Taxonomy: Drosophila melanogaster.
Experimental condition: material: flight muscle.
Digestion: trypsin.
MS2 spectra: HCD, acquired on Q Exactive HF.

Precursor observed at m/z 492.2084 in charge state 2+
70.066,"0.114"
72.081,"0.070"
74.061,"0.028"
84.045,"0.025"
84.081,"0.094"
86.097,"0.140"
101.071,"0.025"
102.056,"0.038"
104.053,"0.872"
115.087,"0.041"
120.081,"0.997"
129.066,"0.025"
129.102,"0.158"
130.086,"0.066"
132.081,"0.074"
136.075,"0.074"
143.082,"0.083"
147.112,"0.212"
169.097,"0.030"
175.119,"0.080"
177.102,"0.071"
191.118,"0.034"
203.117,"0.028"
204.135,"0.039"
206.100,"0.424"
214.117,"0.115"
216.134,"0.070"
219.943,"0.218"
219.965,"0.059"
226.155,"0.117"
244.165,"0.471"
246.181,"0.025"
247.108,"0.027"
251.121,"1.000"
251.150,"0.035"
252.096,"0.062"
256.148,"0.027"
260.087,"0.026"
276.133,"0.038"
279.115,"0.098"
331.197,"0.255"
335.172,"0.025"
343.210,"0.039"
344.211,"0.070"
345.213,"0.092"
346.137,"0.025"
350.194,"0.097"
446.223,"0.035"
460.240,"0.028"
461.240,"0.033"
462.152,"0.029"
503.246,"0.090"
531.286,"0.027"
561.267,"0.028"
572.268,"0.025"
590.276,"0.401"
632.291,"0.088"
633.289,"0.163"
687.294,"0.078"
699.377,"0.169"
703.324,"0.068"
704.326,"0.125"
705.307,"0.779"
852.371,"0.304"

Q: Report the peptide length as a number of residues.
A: The peptide has 9 residues.

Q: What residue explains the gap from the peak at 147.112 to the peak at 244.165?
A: The residue mass of proline (P) is 97.053, which matches the gap of 97.053.

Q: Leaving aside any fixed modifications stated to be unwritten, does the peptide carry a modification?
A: Nope.

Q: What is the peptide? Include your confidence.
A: MFDSGDSPK
Reliability: probable

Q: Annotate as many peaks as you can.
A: y1 (147.112); y2 (244.165); y3 (331.197); y4 (446.223); y5 (503.246); y6 (590.276); y7 (705.307); y8 (852.371); b2 (279.115); y1-H2O (129.102); y1-NH3 (130.086); y2-H2O (226.155); y6-H2O (572.268); y7-H2O (687.294); a2 (251.121); internal DSG (260.087); imm(P) (70.066); imm(K-NH3) (84.081); imm(M) (104.053); imm(F) (120.081)

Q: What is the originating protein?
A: Protein Obscurin (Obsc, A8DYP0), residues 49 to 57.

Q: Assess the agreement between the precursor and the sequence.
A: The theoretical m/z is 492.2106, which gives an error of -4.4 ppm.

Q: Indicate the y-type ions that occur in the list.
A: y1, y2, y3, y4, y5, y6, y7 and y8.